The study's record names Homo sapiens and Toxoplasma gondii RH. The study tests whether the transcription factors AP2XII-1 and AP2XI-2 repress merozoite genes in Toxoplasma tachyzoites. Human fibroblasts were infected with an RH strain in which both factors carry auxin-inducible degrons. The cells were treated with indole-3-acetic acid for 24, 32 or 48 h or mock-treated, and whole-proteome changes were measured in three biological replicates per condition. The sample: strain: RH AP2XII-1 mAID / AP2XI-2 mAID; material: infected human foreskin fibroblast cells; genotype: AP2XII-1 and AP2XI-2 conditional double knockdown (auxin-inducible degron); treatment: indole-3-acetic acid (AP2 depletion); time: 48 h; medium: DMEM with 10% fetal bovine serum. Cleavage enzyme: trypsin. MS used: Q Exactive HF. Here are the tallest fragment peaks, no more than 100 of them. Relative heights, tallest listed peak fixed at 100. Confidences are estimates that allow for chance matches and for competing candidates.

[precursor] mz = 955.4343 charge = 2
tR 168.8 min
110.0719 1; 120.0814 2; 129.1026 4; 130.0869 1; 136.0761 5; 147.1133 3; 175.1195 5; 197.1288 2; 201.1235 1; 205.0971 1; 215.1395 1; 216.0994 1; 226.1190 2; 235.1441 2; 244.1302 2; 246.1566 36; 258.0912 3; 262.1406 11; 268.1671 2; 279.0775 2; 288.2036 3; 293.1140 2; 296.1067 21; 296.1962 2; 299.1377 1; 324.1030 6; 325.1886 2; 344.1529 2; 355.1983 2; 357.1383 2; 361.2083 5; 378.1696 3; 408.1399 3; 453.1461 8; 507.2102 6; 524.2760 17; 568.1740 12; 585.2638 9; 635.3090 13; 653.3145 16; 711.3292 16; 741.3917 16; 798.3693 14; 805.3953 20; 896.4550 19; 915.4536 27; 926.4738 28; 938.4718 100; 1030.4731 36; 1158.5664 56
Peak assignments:
* 129.1026 = y1-18
* 130.0869 = y1-17
* 136.0761 = immonium Y
* 147.1133 = y1
* 244.1302 = y2-18
* 262.1406 = y2
* 293.1140 = YE internal
* 296.1067 = a2
* 324.1030 = b2
* 361.2083 = y3
* 378.1696 = DYV internal
* 408.1399 = YED internal
* 453.1461 = b3
* 507.2102 = DYVE internal
* 524.2760 = y4
* 568.1740 = b4
* 635.3090 = y5-18
* 653.3145 = y5
* 915.4536 = y7
* 1030.4731 = y8
* 1158.5664 = y9
Best candidate: C(cam)YEDALKDYVEYVDK (confidence 0.99)
Chemical formula: C85H124N18O30S | Calculated monoisotopic mass: 1908.8451 Da | Taxon: Toxoplasma gondii | Order not shown by the fragments: C1-Y2, A5-L6, Y9-V10